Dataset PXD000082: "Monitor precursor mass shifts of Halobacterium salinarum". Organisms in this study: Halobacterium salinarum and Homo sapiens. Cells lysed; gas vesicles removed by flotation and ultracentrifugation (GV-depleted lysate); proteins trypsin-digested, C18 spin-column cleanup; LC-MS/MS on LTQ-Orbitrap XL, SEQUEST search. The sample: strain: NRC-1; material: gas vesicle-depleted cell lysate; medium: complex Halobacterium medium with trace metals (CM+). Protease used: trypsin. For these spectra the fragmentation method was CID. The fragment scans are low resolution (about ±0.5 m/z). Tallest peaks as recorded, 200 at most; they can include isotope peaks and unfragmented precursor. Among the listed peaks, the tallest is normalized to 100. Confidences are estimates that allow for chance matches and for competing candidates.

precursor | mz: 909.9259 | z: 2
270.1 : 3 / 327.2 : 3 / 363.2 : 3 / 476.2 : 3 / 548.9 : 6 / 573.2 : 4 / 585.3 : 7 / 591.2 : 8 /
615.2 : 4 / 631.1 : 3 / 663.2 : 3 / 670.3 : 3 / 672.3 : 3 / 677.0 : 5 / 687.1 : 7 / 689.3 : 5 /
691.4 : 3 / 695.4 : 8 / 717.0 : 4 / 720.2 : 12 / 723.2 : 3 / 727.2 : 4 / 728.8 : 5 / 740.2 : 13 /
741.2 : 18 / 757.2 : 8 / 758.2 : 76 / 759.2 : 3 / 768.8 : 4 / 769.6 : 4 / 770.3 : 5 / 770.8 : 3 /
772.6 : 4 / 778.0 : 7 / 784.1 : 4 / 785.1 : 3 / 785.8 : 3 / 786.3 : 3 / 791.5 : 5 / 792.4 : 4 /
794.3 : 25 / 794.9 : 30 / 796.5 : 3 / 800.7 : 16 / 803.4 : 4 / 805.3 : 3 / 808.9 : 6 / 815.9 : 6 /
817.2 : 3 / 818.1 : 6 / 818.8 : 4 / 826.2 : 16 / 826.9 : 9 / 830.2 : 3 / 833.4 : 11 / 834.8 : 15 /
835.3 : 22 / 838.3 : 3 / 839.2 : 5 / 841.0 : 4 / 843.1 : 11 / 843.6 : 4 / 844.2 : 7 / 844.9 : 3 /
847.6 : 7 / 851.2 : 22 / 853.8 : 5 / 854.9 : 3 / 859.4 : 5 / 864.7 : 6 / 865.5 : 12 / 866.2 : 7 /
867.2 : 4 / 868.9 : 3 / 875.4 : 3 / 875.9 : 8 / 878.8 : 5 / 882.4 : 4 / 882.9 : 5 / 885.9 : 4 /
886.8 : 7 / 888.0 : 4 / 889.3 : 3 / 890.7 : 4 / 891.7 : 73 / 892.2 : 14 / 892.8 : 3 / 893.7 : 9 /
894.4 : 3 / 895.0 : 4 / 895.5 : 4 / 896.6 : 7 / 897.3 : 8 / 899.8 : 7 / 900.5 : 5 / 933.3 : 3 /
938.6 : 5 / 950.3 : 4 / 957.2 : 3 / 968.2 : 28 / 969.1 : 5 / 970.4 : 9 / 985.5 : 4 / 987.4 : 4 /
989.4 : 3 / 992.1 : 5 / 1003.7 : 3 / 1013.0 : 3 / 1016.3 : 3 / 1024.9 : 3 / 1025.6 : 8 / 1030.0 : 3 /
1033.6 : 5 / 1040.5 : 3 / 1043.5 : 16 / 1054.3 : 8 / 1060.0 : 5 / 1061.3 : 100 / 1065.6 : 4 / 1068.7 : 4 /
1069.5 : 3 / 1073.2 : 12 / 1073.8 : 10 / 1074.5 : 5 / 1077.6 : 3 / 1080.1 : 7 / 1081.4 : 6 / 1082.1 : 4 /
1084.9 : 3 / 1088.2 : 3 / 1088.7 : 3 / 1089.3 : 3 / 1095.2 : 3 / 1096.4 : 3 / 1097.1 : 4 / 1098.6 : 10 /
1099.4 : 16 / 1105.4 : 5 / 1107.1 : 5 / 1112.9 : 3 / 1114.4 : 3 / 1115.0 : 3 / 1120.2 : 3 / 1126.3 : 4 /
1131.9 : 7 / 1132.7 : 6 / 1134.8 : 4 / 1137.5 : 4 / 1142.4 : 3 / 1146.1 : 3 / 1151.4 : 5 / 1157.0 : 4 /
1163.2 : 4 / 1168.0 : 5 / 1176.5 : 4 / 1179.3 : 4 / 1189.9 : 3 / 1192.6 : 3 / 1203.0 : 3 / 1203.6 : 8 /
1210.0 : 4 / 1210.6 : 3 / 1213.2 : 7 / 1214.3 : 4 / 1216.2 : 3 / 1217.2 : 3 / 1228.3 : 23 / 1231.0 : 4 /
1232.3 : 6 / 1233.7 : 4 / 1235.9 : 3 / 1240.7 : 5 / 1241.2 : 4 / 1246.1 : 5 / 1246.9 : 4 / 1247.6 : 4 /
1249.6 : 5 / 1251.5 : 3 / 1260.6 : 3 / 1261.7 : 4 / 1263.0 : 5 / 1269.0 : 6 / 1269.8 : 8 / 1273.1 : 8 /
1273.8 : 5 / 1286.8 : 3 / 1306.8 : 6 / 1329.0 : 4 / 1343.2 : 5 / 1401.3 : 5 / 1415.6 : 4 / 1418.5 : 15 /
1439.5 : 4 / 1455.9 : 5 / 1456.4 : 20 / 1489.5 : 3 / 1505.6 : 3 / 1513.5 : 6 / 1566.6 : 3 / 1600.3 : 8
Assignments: y6 (591.2), b7 (687.1), y7 (720.2), b8-H2O (740.2), b8-NH3 (741.2), b8 (758.2), b8 isotope (759.2), y8 (851.2), b10-H2O (950.3), y10 (1061.3), b11 (1099.4), y11-H2O (1114.4), b12 (1228.3), y14 (1418.5), b14-NH3 (1439.5), b14 (1456.4), y15 (1489.5), b15 (1513.5)
Call: TDLAGDNAPIMEDIGSSL
Reliability: 0.99
Molecular formula: C75H123N19O31S; Monoisotopic mass: 1817.8353 Da; Explained intensity: 25%; Backbone bonds with an ion: 9 of 17; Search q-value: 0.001; Protein: Malate dehydrogenase (mdh, Q9HMV8); Residues: 90-107; Measured neutral mass: 1817.837 Da; Specificity: one end was not made by the enzyme; Residues whose order the peaks leave open: T1-L3, G5-N7, P9-I10, D13-I14, S16-L18